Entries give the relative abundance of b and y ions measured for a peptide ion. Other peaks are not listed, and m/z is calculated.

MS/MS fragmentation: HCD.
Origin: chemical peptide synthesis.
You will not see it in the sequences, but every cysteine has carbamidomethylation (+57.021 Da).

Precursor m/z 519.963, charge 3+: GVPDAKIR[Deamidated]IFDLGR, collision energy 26
  [157.097,23.8] b2
  [345.224,14.3] y3
  [360.706,9.5] y6++
  [460.251,14.3] y4
  [595.356,23.8] y10++
  [607.320,19.1] y5
  [652.870,28.6] y11++
  [701.396,100.0] y12++
  [720.404,19.1] y6

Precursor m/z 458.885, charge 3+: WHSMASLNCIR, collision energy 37
  [175.119,45.0] y1
  [288.203,18.0] y2
  [324.146,55.0] b2
  [411.178,16.0] b3
  [448.234,33.0] y3
  [542.218,3.0] b4
  [562.277,100.0] y4
  [613.255,8.0] b5
  [675.361,15.0] y5
  [700.287,11.0] b6
  [762.393,8.0] y6

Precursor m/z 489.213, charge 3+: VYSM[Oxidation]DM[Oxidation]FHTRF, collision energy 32
  [166.086,52.9] y1
  [263.139,23.5] b2
  [280.651,5.9] y4++
  [322.187,26.5] y2
  [354.185,5.9] y5++
  [423.235,85.3] y3
  [427.703,17.7] y6++
  [485.216,32.3] y7++
  [558.734,26.5] y8++
  [560.294,94.1] y4
  [602.250,100.0] y9++
  [683.781,23.5] y10++
  [707.362,70.6] y5
  [854.398,23.5] y6
  [969.425,55.9] y7
  [1116.460,8.8] y8

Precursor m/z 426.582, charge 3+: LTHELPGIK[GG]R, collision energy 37
  [175.119,52.0] y1
  [215.139,12.0] b2
  [241.124,2.0] b4++
  [265.674,1.0] y3++
  [297.666,2.0] b5++
  [342.711,21.0] y5++
  [352.198,49.0] b3
  [417.257,69.0] y2
  [481.241,94.0] b4
  [530.341,92.0] y3
  [587.362,100.0] y4
  [594.325,30.0] b5
  [684.415,66.0] y5
  [748.399,5.0] b7
  [797.499,13.0] y6
  [926.542,11.0] y7